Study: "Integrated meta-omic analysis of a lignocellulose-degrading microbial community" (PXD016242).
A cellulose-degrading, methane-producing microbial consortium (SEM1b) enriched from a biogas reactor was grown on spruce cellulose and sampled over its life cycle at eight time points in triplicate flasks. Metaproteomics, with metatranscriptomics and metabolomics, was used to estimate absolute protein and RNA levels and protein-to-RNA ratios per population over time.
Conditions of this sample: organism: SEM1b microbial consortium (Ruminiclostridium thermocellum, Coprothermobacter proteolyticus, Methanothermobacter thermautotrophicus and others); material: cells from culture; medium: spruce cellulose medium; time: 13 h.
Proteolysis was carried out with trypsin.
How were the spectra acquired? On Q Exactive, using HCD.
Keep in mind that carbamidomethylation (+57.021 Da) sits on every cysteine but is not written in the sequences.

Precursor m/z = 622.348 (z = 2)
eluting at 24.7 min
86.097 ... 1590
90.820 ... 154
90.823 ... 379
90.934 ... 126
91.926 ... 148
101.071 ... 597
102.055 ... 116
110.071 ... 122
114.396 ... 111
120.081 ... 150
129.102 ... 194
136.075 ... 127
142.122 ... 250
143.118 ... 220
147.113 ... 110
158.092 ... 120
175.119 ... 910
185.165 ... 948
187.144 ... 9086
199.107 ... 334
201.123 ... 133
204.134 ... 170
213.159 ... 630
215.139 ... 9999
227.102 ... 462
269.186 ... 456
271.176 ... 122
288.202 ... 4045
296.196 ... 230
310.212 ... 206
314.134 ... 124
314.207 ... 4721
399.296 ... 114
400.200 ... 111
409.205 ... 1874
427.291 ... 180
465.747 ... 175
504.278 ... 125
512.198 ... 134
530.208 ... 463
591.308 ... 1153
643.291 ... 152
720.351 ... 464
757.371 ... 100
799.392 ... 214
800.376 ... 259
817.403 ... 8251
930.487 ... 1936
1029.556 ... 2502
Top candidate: TIVLPESTDLR - 70% or TIVLPESTDIR - 30%
Observed mass: 1242.681 Da
Ion assignments, taking the likeliest candidate: y1 (175.119); y2 (288.202); y4 (504.278); y5 (591.308); y6 (720.351); y7 (817.403); y7^2+ (409.205); y8 (930.487); y8^2+ (465.747); y9 (1029.556); b2 (215.139); b3 (314.207); b4 (427.291); y1-NH3 (158.092); y2-NH3 (271.176); y7-H2O (799.392); y7-NH3 (800.376); y7-H2O^2+ (400.200); b3-H2O (296.196); a2 (187.144); a4 (399.296); internal IV-CO (185.165); internal PE-CO (199.107); internal IV (213.159); internal PE (227.102); internal VLP (310.212); internal PES (314.134); internal PESTD (530.208); internal PESTDL (643.291); imm L/I (86.097); imm E (102.055)